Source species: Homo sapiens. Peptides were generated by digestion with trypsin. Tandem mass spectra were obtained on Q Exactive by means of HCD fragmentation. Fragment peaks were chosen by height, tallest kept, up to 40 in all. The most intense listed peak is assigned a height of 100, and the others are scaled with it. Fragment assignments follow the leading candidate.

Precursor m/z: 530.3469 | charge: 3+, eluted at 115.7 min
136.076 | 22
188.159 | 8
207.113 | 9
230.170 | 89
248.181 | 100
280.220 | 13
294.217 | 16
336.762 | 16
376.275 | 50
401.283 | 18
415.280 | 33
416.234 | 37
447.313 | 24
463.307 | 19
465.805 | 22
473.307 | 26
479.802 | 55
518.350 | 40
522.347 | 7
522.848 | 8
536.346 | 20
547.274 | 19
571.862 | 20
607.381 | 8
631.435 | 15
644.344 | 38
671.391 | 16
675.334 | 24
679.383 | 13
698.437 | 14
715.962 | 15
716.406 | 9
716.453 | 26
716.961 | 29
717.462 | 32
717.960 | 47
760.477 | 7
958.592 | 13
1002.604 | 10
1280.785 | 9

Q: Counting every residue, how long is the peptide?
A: Number of residues: 8.

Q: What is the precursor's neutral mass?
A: 1588.019 Da = 3 × (m/z − 1.00728).

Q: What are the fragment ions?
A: 376.28 is y1 | 447.31 is y2 | 518.35 is y3 | 631.44 is y4 | 760.48 is y5 | 1002.60 is y7 | 294.22 is b1++ | 415.28 is b3++ | 958.59 is b4 | 479.80 is b4++ | 536.35 is b5++ | 571.86 is b6++ | 607.38 is b7++ | 230.17 is intact tag

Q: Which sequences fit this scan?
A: (tmt)-K(tmt)IEEIAAK(tmt) (prob. 0.99)

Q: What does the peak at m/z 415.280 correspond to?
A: The m/z 415.280 peak is b3++, meaning the first 3 residues (KIE), charge 2+.